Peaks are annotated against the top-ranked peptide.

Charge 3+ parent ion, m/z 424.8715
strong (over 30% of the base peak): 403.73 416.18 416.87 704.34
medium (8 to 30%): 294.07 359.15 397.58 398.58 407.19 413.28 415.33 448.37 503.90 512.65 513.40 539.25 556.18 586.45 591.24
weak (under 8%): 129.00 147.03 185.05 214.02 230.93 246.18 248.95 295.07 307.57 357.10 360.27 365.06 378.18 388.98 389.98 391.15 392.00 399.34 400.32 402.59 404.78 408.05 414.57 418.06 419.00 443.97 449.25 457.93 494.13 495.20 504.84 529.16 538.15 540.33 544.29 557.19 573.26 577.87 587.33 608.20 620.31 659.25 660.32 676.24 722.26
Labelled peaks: 246.18 = y2 +AR; 359.15 = y3 +I; 544.29 = y5 +NA; 659.25 = y6 +D; 398.58 = y7++ +H; 448.37 = y8++ +V; 512.65 = y9++ +E; 586.45 = y10++ +M(+15.99); 248.95 = b2 +TM(+15.99); 378.18 = b3 +E; 503.90 = y9-H2O++; 413.28 = b7-H2O++ or y4-NH3; 360.27 = y3 isotope; 660.32 = y6 isotope
Best candidate: TM(+15.99)EVHDNAIAR [99%]
Modified residues: oxidation on M2 | Molecular formula: C51H85N17O19S | Monoisotopic mass: 1271.5928 Da | Precursor error: -0.1 ppm | Bond coverage: 8 of 10 | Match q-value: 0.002 | Stretches of unproven order: N7-A8, A10-R11

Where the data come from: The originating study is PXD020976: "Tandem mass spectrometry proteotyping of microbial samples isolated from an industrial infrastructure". The enzyme used for digestion was trypsin. Source instrument: LTQ Orbitrap. Fragment m/z values are accurate only to about 0.5.